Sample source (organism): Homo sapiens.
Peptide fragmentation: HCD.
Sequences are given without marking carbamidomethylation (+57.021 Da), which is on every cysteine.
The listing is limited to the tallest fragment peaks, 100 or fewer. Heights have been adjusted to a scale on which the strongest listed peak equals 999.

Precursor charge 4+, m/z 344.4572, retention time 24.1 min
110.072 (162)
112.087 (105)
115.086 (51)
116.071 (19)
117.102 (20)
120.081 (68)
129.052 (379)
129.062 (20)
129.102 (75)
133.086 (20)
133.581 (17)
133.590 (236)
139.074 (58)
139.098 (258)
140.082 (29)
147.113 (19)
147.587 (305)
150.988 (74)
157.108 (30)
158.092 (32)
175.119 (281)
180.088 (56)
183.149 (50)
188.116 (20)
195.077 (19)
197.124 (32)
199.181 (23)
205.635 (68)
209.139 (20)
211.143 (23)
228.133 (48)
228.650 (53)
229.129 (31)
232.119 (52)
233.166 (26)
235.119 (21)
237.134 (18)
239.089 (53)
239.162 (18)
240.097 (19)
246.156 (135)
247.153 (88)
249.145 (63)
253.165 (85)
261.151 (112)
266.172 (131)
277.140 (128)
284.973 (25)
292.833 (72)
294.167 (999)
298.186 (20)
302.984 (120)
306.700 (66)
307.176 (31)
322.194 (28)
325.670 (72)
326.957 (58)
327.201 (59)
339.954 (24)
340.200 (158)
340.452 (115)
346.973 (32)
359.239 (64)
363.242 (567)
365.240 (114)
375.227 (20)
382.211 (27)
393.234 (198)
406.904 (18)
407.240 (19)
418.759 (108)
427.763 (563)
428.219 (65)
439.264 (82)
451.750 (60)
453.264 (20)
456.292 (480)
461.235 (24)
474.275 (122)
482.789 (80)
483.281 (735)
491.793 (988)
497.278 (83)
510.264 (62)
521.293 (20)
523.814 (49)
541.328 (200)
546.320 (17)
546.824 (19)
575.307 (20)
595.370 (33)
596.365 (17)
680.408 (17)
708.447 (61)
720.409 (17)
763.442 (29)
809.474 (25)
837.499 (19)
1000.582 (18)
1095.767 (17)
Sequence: RHVQELRPIAR [confident, 99%]
Mods: none
Precursor mass error: -0.5 ppm
Bond coverage: 10 of 10
Protein match: Protein phosphatase Slingshot homolog 3 (SSH3, Q8TE77)
Protein's organism: Homo sapiens
Observed mass: 1373.800 Da
Residues the ladder does not order: none
Peak labels:
Imm-H: 110.072
Imm-R-NH3: 112.087
b2-NH3^2: 139.074
b2^2: 147.587
y1-H2O: 157.108
y1-NH3: 158.092
y1: 175.119
internal PI-CO: 183.149
b3-H2O^2: 188.116
b3^2: 197.124
internal HV-CO: 209.139
internal PI: 211.143
internal VQ: 228.133
y4^2: 228.650
y2-NH3: 229.129
internal HV: 237.134
y2: 246.156
b4^2: 261.151
a2: 266.172
b2-NH3: 277.140
b2: 294.167
y5-NH3^2: 298.186
y5^2: 306.700
b7^3: 307.176
b5^2: 325.670
prec-H2O^4: 339.954
prec-NH3^4: 340.200
prec-NH3^4 13C: 340.452
y3: 359.239
y6^2: 363.242
a3: 365.240
b3-H2O: 375.227
b6^2: 382.211
b3: 393.234
y10^3: 406.904
y10^3 13C: 407.240
y7-H2O^2: 418.759
y7^2: 427.763
y4-NH3: 439.264
b7-NH3^2: 451.750
y4: 456.292
y8-H2O^2: 482.789
y8-NH3^2: 483.281
y8^2: 491.793
b4: 521.293
y9^2: 541.328
y5-NH3: 595.370
y6-NH3: 708.447
y7-NH3: 837.499